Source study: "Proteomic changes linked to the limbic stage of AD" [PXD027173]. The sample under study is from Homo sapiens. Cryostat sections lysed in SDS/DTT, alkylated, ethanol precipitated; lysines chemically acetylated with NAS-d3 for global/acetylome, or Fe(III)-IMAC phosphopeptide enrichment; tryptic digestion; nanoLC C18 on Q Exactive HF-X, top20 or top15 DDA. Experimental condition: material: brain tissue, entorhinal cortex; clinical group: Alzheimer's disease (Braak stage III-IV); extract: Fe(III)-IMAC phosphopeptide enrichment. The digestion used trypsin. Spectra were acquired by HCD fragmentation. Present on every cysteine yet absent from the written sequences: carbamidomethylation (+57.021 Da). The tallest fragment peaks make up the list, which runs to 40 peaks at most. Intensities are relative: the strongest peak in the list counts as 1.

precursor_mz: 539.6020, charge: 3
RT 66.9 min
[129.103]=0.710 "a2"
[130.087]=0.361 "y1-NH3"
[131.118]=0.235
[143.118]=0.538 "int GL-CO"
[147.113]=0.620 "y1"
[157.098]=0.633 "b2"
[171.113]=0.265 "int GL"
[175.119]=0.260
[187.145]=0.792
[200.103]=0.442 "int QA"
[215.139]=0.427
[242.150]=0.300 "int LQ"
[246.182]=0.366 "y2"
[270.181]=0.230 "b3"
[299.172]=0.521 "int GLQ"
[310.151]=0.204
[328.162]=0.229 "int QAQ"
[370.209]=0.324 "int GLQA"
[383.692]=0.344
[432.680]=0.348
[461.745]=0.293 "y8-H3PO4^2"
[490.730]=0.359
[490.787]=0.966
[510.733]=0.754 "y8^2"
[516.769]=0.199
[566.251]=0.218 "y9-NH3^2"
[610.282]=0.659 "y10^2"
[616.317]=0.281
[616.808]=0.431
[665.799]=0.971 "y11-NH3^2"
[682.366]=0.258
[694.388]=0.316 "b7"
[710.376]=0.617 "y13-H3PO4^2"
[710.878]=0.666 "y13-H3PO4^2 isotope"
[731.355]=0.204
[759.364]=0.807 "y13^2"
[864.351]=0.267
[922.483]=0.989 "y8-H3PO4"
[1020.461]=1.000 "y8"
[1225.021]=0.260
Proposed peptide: VGLQAQPMHS(ph)ELVK, 99%
Error: +3.0 ppm; Explained intensity: 69%; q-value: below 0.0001; From protein: Ankyrin-2 (ANK2, Q01484); Residues: 1194-1207; Residues whose order the peaks leave open: A5-Q6, M8-L12